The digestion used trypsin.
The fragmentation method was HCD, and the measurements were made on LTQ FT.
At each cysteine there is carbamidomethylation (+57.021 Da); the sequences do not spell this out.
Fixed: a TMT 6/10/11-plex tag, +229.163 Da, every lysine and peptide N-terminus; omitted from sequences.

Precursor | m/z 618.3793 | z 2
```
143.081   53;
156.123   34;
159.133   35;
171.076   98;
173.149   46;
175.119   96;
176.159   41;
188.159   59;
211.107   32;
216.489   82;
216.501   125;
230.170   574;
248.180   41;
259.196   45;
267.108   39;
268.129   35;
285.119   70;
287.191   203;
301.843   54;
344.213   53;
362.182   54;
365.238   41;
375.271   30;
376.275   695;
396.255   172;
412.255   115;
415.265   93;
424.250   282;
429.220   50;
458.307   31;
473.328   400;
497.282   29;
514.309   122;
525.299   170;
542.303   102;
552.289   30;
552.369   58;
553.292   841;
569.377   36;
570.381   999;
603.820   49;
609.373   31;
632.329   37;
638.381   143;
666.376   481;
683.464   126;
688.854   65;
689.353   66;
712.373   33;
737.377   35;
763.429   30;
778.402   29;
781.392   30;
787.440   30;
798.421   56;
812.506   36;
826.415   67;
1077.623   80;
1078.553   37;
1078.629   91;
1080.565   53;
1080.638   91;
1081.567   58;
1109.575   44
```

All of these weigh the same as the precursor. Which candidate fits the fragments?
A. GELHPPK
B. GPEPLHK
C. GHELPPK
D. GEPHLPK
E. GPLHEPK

Option C.

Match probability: 99%
Peak identities: 230.170 tag ion; 259.196 a1; 267.108 int HE; 287.191 b1; 376.275 y1; 396.255 a2; 424.250 b2; 473.328 y2; 525.299 a3; 552.369 y3-H2O; 553.292 b3; 570.381 y3; 609.373 precursor-H2O++; 638.381 a4; 666.376 b4; 683.464 y4; 763.429 b5; 812.506 y5